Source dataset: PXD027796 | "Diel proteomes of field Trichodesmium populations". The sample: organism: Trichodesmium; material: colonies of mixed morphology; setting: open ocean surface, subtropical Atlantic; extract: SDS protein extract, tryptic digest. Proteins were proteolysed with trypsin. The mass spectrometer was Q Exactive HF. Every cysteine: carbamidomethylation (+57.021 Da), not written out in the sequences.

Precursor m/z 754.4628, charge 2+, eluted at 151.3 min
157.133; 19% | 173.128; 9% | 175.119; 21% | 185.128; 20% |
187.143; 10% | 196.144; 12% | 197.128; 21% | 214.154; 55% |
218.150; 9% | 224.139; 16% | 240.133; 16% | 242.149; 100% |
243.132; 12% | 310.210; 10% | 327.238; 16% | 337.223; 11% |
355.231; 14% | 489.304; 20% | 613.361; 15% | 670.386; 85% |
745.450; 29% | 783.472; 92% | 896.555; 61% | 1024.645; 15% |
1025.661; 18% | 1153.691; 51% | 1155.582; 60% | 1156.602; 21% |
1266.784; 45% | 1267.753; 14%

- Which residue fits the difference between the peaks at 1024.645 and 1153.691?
  Between the peaks lies a gap of 129.046, matching glutamate (E), for which the residue mass is 129.043.

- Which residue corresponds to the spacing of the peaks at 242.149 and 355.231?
  Peak-to-peak difference 113.082; matches leucine or isoleucine (L/I), residue mass 113.084.

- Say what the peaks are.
  y(1) +R 175.119
y(5) 613.361
y(6) +G 670.386
y(7) +L 783.472
y(8) +L 896.555
y(9) +K 1024.645
y(10) +E 1153.691
y(11) +L 1266.784
b(2) +QI 242.149
b(3) +L 355.231
b(2)-H2O 224.139
b(3)-H2O 337.223
a(2) 214.154
a(3) 327.238
prec-H2O²⁺ 745.450
internal-LE 243.132

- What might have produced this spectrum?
  QILEKLLGPELVR
Chance of being right: 99%
Runners-up: -